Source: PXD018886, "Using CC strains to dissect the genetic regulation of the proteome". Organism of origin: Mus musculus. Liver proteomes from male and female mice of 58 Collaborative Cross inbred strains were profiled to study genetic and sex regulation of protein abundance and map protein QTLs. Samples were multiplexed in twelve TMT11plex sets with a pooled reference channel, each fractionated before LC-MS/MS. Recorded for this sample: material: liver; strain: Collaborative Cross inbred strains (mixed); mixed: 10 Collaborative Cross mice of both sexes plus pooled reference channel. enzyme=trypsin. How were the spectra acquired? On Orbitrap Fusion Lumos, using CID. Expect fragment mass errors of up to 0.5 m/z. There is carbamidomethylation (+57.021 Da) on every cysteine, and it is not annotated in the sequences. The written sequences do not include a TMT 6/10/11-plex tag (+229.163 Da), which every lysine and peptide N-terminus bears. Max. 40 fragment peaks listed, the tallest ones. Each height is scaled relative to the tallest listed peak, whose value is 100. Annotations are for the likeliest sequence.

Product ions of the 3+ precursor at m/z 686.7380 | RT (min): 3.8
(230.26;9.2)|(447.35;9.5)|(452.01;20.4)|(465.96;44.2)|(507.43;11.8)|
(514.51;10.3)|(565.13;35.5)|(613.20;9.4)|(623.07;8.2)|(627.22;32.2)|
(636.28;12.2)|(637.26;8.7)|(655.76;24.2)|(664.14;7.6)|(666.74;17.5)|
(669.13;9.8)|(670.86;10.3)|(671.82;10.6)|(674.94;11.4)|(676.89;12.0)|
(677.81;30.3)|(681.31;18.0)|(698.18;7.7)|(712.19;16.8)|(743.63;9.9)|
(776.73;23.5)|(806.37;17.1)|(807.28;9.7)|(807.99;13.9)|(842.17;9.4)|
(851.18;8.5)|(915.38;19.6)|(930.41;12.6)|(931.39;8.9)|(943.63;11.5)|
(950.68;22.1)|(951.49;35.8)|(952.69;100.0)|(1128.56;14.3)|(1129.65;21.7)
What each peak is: 465.96 is b4^2, 507.43 is y7-H2O^2 or y2, 514.51 is b5^2, 565.13 is y8^2, 627.22 is b7^2, 636.28 is y3, 655.76 is b8^2, 712.19 is b9^2, 743.63 is y9^2, 776.73 is b10^2, 806.37 is y5, 807.28 is y5 isotope, 842.17 is b11^2, 930.41 is b4, 931.39 is b4 isotope, 1128.56 is y8
ID: SQQKPPQGIEMK (confidence 99%)
PTMs: only the fixed ones
Formula: C82[13C]12H159N20[15N]3O25S
Theoretical neutral mass: 2057.1912 Da
Share of listed intensity explained: 40%
Bond coverage: 8 of 11
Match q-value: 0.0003
From protein: Phosphoacetylglucosamine mutase (Pgm3, Q9CYR6)
Order not fixed by the main ion series: S1-Q3, P6-Q7